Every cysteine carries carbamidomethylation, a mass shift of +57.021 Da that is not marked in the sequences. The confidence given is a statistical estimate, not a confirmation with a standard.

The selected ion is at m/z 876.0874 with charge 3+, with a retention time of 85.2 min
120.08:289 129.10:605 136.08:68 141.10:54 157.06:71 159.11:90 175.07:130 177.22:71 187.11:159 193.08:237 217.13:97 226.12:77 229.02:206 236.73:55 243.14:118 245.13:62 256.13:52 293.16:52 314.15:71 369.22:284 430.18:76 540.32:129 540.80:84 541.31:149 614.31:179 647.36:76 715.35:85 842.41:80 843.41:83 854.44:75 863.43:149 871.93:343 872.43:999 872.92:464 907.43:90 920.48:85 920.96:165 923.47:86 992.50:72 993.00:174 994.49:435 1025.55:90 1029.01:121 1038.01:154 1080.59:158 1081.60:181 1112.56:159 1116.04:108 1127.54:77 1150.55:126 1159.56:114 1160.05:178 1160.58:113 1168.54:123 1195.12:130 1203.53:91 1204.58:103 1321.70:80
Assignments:
120.08	F immonium
175.07	y2-H2O
193.08	y2
226.12	b2-NH3
243.14	b2
540.32	b5
540.80	b10 2+
863.43	b16-NH3 2+
871.93	b16 2+
920.48	b17 2+
1029.01	b19-NH3 2+
1080.59	b10
1081.60	b10 M+1
1116.04	b21-NH3 2+
1159.56	b22-NH3 2+
Likeliest peptide: KNPSLPSKLDPFESSDPFSSSSVSS (prob. 0.90)
Modifications: none; Molecular formula: C114H176N28O43; Calculated mass: 2625.2446 Da; Bonds covered: 6 of 24; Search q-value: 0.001; Protein's organism: Homo sapiens; Residues the ladder does not order: K1-N2, P3-L5, P6-D10, P11-D16, F18-V23

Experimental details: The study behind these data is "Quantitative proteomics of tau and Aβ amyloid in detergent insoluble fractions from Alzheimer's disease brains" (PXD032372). Species: Homo sapiens. Conditions of this sample: material: frontal cortex; clinical group: Alzheimer's disease. The peptides come from proteins digested with Lys-N. Fragmentation was carried out by HCD, with Orbitrap Eclipse as the instrument.